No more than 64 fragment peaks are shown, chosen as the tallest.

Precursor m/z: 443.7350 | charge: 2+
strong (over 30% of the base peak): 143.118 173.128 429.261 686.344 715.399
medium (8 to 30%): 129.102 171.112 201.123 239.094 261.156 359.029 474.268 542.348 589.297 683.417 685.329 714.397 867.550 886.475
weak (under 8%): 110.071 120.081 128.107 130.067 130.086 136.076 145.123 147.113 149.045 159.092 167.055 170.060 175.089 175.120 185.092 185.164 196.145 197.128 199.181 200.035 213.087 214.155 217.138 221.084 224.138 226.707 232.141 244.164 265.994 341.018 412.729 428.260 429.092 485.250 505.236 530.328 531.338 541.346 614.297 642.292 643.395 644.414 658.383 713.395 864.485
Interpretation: SLPDLEGR
Confidence in the match: moderate, 80%
Alternatives: VTPDLGER [very weak, 15%]
Another sequence also explains some of the peaks.
What each peak is, taking the likeliest candidate: a2 at 173.128, y1 at 175.120, b2 at 201.123, y2 at 232.141, y4 at 474.268, y5 at 589.297, y6 at 686.344

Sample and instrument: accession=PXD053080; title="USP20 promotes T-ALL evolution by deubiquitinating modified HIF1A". The sample under study is from Homo sapiens. Conditions of this sample: material: cell lysate immunoprecipitate; genotype: USP20-Flag overexpression; treatment: anti-Flag (USP20-Flag) pull-down. The digesting enzyme was trypsin. Data were collected on Orbitrap Exploris 480. Fragments with a clear isotope pattern were recalculated as singly charged ions.